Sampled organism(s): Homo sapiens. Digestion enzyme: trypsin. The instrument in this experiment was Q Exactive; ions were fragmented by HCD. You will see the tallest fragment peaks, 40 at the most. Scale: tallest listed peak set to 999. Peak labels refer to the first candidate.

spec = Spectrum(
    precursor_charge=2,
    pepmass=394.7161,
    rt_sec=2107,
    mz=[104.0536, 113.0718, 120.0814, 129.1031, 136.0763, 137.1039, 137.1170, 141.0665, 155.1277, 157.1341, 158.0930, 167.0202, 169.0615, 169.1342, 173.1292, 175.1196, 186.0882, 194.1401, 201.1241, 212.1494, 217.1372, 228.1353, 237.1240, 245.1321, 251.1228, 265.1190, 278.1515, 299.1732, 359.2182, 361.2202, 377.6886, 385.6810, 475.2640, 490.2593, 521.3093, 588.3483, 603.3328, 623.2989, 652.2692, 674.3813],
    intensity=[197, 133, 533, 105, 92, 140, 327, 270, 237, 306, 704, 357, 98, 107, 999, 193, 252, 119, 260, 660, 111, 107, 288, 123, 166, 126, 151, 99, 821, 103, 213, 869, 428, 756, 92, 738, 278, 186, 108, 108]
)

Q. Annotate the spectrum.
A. 155.1277 is y1 +K[Label:13C(6)15N(2)], 212.1494 is y2 +G, 359.2182 is y3 +F, 490.2593 is y4 +M, 674.3813 is y6 +AI, 186.0882 is b2 +NA, 299.1732 is b3 +I, 137.1170 is y1-H2O, 194.1401 is y2-H2O, 169.0615 is b2-NH3, 158.0930 is a2, 104.0536 is M immonium, 120.0814 is F immonium

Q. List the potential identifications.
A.
* NAIMFGK[Label:13C(6)15N(2)], 99%

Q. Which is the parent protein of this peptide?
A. FACT complex subunit SPT16 (SUPT16H, Q9Y5B9), residues 726 to 732.

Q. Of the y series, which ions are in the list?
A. y1, y2, y3, y4 and y6.

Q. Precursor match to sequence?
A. Theoretical m/z = 394.7144, thus error = +4.4 ppm.

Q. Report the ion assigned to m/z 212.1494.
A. m/z 212.1494 is labelled y2, which refers to the last 2 residues (GK), charge 1+.